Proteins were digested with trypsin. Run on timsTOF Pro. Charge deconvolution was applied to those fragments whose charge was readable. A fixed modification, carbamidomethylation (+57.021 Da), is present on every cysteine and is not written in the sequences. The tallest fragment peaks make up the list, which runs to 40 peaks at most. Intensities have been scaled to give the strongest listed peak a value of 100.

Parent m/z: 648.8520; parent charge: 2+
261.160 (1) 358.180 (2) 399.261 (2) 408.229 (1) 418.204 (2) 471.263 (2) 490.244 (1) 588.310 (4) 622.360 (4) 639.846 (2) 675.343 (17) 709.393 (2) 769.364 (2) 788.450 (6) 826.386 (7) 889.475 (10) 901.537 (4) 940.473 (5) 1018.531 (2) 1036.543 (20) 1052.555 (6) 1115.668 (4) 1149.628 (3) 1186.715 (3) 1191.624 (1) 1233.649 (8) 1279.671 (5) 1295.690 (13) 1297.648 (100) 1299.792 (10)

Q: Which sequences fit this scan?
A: FLFK(hib)SVAENR (0.90)

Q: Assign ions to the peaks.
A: y3 = 418.204, y5 = 588.310, y6 = 675.343, y7 = 889.475, y8 = 1036.543, y9 = 1149.628, b2 = 261.160, b3 = 408.229, b4 = 622.360, b5 = 709.393, y8-H2O = 1018.531, p-H2O(2+) = 639.846

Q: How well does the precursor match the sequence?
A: The calculated m/z equals 648.8510; accordingly, the error equals +1.6 ppm.